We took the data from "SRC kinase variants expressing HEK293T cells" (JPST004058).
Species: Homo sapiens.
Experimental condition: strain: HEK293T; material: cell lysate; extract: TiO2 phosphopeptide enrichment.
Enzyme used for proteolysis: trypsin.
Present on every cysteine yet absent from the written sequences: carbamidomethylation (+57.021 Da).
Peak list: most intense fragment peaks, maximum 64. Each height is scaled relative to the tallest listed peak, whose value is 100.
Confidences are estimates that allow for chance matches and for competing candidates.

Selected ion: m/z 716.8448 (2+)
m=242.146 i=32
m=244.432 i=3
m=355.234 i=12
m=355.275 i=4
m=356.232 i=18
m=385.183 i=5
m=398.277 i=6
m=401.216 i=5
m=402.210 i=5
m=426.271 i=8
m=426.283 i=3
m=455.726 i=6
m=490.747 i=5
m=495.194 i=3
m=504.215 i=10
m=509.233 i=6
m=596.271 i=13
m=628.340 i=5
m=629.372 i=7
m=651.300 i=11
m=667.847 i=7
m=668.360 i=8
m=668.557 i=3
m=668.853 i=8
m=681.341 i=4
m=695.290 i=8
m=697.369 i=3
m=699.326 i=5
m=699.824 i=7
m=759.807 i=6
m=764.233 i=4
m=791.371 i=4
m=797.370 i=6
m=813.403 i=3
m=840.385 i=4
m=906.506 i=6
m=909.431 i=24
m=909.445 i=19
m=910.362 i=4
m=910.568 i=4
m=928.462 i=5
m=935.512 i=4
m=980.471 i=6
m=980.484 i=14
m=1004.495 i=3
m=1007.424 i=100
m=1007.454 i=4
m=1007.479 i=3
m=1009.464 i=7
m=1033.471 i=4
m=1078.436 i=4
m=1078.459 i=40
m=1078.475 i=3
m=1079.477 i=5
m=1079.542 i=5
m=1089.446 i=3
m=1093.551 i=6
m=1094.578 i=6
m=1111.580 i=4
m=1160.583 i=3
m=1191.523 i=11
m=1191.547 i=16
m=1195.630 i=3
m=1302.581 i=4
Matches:
1) IQIAPDS(ph)GGLPER, high
Formula: C58H98N17O23P
Cleavages seen: 6 of 12
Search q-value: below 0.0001
Protein match: Far upstream element-binding protein 1 (FUBP1, Q96AE4)
Position in protein: 134-146
Organism: Homo sapiens
Precursor neutral mass: 1431.675 Da
Residues whose order the peaks leave open: I1-Q2, D6-S7, G8-L10, P11-R13
Annotation:
mz,ion
1007.424,y9
1078.459,y10
242.146,b2
909.445,y9-H3PO4
1191.547,y11
980.484,y10-H3PO4
596.271,y11^2
355.234,b3
651.300,y12-H2O^2
504.215,y9^2
426.271,b4
667.847,p-H3PO4^2
398.277,a4
1093.551,y11-H3PO4
490.747,y10-H3PO4^2
628.340,y6
401.216,y3
910.362,y8
1302.581,y12-NH3
1160.583,b12-H3PO4
697.369,y7-H3PO4